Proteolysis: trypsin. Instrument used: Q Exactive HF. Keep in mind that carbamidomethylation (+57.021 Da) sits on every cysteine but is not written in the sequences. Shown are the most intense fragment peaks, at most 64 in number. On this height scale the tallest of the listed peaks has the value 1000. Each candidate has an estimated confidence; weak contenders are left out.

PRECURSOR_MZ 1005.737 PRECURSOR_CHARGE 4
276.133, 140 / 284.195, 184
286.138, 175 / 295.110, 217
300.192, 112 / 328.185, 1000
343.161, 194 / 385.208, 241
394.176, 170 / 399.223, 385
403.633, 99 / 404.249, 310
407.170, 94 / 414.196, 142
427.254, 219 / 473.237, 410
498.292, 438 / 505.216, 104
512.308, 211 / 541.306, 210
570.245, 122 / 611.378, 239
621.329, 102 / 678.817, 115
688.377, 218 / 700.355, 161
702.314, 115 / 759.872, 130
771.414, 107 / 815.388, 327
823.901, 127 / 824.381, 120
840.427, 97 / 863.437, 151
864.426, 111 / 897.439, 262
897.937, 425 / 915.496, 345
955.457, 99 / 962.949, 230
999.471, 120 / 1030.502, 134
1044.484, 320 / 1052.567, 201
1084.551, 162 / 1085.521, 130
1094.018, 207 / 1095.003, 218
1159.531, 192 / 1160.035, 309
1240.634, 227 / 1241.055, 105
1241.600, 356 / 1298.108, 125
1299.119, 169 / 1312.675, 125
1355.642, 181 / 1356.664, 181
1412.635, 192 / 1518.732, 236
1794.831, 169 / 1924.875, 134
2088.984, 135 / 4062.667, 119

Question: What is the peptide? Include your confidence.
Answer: VDIVAINDPFIDLNYMVYMFQYDSTHGK[+42.0106]FHGTVK (confident)

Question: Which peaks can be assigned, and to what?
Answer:
ion	m/z
b3	328.19
b5	498.29
y15++ iso1	897.94
int. DPFI	473.24
int. DIVA	399.22
y8	915.50
y14-NH3++	815.39
y17++	1044.48
y4	404.25
y19++ iso1	1160.04
y15++	897.44
y10+++	385.21
b6	611.38
y13	1518.73
y16++	962.95
y11	1240.63
b4	427.25
y6	688.38
int. YM	295.11
y5	541.31
y18++	1094.02
y9	1052.57
int. IND	343.16
y19++	1159.53
int. IVA	284.20
int. YMV	394.18
b10	1084.55
int. AIND	414.20
int. FQ	276.13
y16	1924.88
y13++	759.87
y18-NH3++	1085.52
y14++	823.90
y21++	1298.11
b12	1312.68
a3	300.19
y20++	1241.06